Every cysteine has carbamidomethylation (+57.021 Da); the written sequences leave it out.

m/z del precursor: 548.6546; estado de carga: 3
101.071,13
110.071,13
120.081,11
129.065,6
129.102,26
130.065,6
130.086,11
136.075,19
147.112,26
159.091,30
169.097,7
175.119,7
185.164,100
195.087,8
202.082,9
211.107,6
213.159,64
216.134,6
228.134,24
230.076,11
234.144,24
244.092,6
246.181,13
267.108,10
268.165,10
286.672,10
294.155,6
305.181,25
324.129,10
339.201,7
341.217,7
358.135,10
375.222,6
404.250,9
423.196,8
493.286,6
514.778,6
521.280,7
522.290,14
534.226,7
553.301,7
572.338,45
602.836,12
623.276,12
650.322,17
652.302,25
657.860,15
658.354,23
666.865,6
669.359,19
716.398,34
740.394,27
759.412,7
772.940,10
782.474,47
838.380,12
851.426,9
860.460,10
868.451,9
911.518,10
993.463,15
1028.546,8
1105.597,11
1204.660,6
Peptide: VLVQVGHEPLPAVASK
ID confidence: confident, 99%
Modified residues: none
Elemental formula: C75H126N20O21
Theoretical neutral mass: 1642.9406 Da
Share of listed intensity explained: 65%
Protein: Mitochondrial carrier homolog 2-like (LOC116290744, A0A6P8HDF0)
Neutral mass: 1642.942 Da
Residues whose order the peaks leave open: G6-H7, P9-L10, P11-A12
Ions assigned:
| m/z | ion |
|---|---|
| 101.071 | imm Q |
| 110.071 | imm H |
| 129.102 | y1-H2O |
| 130.086 | y1-NH3 |
| 147.112 | y1 |
| 169.097 | internal PA |
| 185.164 | a2 |
| 195.087 | internal GH |
| 213.159 | b2 |
| 216.134 | y2-H2O |
| 228.134 | internal VQ |
| 234.144 | y2 |
| 267.108 | internal HE |
| 268.165 | internal PAV |
| 286.672 | y6^2+ |
| 294.155 | internal VGH |
| 305.181 | y3 |
| 324.129 | internal GHE |
| 339.201 | internal PAVA |
| 341.217 | internal LVQ |
| 404.250 | y4 |
| 423.196 | internal VGHE |
| 553.301 | y11^2+ |
| 572.338 | y6 |
| 602.836 | y12^2+ |
| 657.860 | y13-H2O^2+ |
| 658.354 | y13-NH3^2+ |
| 666.865 | y13^2+ |
| 716.398 | y14^2+ |
| 772.940 | y15^2+ |
| 782.474 | y8 |
| 911.518 | y9 |
| 1105.597 | y11 |
| 1204.660 | y12 |

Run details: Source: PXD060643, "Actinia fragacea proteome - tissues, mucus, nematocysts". Source species: Actinia fragacea. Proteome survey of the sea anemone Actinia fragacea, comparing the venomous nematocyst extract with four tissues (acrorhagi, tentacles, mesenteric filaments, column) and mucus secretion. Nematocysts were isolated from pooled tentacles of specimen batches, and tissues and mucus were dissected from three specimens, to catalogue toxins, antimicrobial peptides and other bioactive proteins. Sample details: material: nematocysts; extract: SDT buffer protein extract, trypsin digest. Digest: trypsin. MS used: Q Exactive HF.